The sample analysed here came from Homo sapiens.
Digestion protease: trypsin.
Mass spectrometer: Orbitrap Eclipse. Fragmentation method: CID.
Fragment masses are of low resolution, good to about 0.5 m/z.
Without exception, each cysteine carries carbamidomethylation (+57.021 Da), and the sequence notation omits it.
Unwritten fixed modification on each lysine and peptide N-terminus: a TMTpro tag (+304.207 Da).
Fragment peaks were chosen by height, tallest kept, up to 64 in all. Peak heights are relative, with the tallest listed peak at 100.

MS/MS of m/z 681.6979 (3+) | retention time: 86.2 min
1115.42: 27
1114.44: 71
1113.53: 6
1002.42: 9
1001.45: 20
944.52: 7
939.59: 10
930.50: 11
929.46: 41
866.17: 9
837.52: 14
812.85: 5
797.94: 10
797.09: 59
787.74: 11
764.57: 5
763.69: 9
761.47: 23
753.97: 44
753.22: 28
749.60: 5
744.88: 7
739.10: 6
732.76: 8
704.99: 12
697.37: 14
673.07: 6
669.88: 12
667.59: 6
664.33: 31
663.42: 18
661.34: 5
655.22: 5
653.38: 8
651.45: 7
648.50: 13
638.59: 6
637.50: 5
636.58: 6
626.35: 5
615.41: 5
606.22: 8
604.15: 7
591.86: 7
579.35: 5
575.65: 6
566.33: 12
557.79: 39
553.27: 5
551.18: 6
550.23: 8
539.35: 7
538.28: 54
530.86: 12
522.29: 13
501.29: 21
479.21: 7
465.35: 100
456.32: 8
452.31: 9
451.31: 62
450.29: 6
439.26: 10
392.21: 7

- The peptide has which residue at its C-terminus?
  K (lysine).

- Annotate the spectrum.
  y1 +K 451.31
y2 +S 538.28
y5 +PFF 929.46
y5++ 465.35
y6++ +L 522.29
y7++ +G 550.23
b5 944.52
b6 +G 1001.45
b6++ 501.29
b7 +L 1114.44
b7++ 557.79
b8++ +P 606.22
b11++ +FFS 797.09
y1 isotope 452.31
y2 isotope 539.35
y5 isotope 930.50
b6 isotope 1002.42
b7 isotope 1115.42

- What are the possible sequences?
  {"TDMYEGLPFFSK": "high, 99%"}

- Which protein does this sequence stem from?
  Calcium-independent phospholipase A2-gamma (PNPLA8, Q9NP80), residues 770 to 781.

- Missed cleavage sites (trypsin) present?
  The peptide contains none.

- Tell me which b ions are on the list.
  b5, b6, b7, b8 and b11.

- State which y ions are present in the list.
  y1, y2, y5, y6 and y7.